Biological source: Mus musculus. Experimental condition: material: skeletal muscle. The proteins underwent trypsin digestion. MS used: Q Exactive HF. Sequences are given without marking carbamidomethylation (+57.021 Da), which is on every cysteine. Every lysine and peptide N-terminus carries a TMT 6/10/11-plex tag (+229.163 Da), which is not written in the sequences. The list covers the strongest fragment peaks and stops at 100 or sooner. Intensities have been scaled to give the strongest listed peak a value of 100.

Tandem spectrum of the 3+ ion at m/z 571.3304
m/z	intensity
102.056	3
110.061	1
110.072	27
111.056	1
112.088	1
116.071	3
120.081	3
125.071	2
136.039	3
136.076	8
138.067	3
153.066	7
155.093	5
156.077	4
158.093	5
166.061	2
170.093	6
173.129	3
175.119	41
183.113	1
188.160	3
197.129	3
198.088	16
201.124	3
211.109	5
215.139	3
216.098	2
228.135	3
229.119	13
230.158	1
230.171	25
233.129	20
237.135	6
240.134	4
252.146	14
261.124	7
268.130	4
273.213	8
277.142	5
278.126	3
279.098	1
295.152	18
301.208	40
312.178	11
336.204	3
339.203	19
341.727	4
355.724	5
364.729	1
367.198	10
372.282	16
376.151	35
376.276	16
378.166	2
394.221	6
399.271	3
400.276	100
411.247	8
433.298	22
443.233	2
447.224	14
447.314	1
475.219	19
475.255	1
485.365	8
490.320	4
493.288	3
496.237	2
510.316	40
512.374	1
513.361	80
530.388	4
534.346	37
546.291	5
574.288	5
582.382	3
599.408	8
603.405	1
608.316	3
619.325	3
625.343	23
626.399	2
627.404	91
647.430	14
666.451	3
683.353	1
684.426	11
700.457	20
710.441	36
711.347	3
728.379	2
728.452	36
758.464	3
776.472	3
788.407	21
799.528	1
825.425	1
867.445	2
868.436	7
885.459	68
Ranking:
#1 AVINTVPYDVVHR [99%]
Modified residues: only the fixed ones; Molecular formula: C75[13C]4H127N20[15N]O21; Calculated monoisotopic mass: 1710.9620 Da; Precursor mass error: +4.3 ppm; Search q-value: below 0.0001; Residues the ladder does not order: none
Explained peaks: 175.119 y_1; 312.178 y_2; 411.247 y_3; 510.316 y_4; 625.343 y_5; 788.407 y_6; 885.459 y_7; 443.233 y_7(2+); 301.208 b_1; 400.276 b_2; 513.361 b_3; 627.404 b_4; 728.452 b_5; 158.093 y_1-NH3; 295.152 y_2-NH3; 394.221 y_3-NH3; 493.288 y_4-NH3; 608.316 y_5-NH3; 867.445 y_7-H2O; 868.436 y_7-NH3; 710.441 b_5-H2O; 273.213 a_1; 372.282 a_2; 485.365 a_3; 599.408 a_4; 700.457 a_5; 173.129 internal-TV-CO; 183.113 internal-TV-H2O; 197.129 internal-VP; 198.088 internal-NT-H2O; 201.124 internal-TV; 216.098 internal-NT; 228.135 internal-IN; 233.129 internal-PY-CO; 237.135 internal-VH; 261.124 internal-PY; 279.098 internal-YD; 336.204 internal-VVH; 376.151 internal-PYD; 378.166 internal-YDV; 475.219 internal-VPYD; 574.288 internal-PYDVV; 711.347 internal-PYDVVH; 110.072 Imm-H; 112.088 Imm-R-NH3; 136.076 Imm-Y; 230.171 intact tag